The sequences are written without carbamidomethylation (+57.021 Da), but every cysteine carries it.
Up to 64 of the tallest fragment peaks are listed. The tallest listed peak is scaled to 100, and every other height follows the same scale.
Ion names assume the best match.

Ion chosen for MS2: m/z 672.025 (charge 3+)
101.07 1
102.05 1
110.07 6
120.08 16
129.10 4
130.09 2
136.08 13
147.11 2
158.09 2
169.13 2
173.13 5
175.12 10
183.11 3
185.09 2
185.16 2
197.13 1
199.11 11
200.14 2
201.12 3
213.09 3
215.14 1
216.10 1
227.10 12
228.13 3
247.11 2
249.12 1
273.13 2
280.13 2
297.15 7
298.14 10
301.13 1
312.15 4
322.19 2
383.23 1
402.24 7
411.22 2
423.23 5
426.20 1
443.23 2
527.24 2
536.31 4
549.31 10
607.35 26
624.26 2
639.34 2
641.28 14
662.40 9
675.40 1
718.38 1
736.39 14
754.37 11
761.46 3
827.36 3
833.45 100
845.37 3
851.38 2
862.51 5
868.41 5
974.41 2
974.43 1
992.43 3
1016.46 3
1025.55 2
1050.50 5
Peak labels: 102.05 imm E, 120.08 imm F, 158.09 y1-NH3, 169.13 int. PV-CO, 173.13 int. VT-CO, 175.12 y1, 183.11 int. VT-H2O, 185.09 a2, 197.13 int. PV, 199.11 int. PE-CO, 200.14 int. NI-CO, 201.12 int. VT, 213.09 b2, 215.14 int. IT, 216.10 int. TN, 227.10 int. PE, 228.13 int. NI, 249.12 int. TF, 280.13 int. PEA-H2O, 298.14 int. PEA, 312.15 b3, 322.19 y2, 411.22 int. IPEA, 423.23 y3, 443.23 int. TNNI, 527.24 b5, 536.31 y4, 607.35 y5, 624.26 b6-NH3, 639.34 int. PVTNNI, 641.28 b6, 718.38 y6-H2O, 736.39 y6, 754.37 b7, 833.45 y7, 851.38 b8-NH3, 868.41 b8
Suggested sequence: DPVTNNINLSIPEAITFR
Probability correct: 0.99
Calculated monoisotopic mass: 2013.0531 Da
Intensity explained: 74%
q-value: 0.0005
Precursor neutral mass: 2013.053 Da

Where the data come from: The proteins were cleaved with trypsin. The mass spectrometer used for acquisition was Q Exactive. Charge deconvolution was applied to those fragments whose charge was readable.